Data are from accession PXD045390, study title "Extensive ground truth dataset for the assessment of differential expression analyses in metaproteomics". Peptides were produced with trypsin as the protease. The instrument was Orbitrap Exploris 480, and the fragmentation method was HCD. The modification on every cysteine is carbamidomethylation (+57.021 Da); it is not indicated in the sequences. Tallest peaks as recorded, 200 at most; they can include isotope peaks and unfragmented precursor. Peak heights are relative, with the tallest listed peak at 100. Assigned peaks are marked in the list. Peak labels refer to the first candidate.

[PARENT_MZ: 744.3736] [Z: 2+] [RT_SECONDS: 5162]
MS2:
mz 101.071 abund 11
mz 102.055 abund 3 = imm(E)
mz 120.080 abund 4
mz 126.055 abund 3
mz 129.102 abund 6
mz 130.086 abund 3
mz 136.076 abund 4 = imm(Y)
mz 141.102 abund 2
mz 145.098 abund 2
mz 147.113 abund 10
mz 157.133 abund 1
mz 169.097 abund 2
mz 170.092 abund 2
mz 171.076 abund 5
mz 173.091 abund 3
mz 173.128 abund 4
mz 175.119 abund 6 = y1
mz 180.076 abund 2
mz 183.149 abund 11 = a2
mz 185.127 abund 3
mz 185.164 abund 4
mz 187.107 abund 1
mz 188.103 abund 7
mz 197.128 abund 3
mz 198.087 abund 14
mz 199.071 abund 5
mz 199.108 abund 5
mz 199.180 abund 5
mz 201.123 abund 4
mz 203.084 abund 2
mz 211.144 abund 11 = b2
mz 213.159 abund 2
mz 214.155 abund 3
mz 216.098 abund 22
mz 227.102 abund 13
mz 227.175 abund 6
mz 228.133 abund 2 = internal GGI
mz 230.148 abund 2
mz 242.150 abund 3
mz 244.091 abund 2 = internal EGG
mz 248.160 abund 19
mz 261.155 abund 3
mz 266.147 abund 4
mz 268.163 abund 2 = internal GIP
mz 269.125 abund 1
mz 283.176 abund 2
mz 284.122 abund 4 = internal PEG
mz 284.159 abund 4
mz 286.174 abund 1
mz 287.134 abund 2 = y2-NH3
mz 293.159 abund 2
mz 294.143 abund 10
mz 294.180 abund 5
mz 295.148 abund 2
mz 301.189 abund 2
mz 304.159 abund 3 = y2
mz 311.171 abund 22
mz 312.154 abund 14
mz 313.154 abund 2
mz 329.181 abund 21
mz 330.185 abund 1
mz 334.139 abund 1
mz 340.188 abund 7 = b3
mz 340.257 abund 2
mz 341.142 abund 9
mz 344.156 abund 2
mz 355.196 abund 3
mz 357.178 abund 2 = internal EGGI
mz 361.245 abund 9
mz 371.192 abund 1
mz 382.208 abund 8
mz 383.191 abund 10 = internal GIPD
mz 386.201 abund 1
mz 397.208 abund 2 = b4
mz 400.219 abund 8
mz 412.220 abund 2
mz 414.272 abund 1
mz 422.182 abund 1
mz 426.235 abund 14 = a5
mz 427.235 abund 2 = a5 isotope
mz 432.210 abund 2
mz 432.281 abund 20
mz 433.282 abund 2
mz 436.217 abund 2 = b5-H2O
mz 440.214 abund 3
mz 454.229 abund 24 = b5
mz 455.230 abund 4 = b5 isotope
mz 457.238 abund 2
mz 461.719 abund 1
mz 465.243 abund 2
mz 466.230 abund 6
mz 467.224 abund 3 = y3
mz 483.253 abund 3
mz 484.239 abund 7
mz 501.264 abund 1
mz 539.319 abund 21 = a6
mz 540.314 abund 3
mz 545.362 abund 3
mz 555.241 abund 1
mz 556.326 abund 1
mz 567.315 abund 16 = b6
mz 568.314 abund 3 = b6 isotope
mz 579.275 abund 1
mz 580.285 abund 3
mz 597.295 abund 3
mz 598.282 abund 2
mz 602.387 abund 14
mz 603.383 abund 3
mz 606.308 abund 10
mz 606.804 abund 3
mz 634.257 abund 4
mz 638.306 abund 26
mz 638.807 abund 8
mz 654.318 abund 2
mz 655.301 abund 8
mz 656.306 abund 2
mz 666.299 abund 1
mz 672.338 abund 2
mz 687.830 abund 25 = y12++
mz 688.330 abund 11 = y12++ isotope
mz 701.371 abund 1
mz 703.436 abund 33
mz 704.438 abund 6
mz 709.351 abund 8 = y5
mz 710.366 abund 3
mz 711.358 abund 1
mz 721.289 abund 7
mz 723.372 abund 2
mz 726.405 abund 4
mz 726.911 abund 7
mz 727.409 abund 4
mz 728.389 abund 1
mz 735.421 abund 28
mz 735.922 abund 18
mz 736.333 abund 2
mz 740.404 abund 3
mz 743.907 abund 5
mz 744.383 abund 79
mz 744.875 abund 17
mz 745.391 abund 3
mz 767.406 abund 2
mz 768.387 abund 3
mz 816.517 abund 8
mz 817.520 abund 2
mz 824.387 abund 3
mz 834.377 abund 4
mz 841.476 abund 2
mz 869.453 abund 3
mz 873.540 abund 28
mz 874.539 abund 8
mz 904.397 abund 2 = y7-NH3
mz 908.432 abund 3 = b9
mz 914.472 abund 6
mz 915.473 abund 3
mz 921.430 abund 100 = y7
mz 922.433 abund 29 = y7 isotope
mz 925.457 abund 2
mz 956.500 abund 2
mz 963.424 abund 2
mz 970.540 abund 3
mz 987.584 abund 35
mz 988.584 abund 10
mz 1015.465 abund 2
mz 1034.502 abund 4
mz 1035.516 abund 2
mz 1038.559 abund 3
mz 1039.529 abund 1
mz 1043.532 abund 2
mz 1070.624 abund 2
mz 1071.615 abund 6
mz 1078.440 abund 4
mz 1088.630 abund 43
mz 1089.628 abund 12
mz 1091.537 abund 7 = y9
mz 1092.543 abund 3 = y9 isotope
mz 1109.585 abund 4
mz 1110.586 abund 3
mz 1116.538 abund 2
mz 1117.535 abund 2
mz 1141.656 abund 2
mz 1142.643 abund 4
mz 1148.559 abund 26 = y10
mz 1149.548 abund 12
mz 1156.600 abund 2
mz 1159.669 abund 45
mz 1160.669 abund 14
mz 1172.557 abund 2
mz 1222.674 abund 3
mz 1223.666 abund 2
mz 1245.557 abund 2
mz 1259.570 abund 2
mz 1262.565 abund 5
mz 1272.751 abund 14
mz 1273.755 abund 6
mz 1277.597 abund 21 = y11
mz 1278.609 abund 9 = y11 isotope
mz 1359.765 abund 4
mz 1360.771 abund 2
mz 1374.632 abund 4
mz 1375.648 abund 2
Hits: {"LPEGGIPDEIYER": 0.99}
Mods: none
Precursor mass error: +1.5 ppm
Bonds covered: 11 of 12
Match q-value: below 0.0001
Further peaks fit a co-eluting peptide: QSIATNGITGIALTK, charge 2, m/z 744.42; its peaks: 147.113 -> y1 | 216.098 -> b2 | 248.160 -> y2 | 329.181 -> b3 | 361.245 -> y3 | 400.219 -> b4 | 432.281 -> y4 | 501.264 -> b5 | 545.362 -> y5 | 602.387 -> y6 | 703.436 -> y7 | 816.517 -> y8 | 873.540 -> y9 | 987.584 -> y10 | 1088.630 -> y11 | 1159.669 -> y12 | 1272.751 -> y13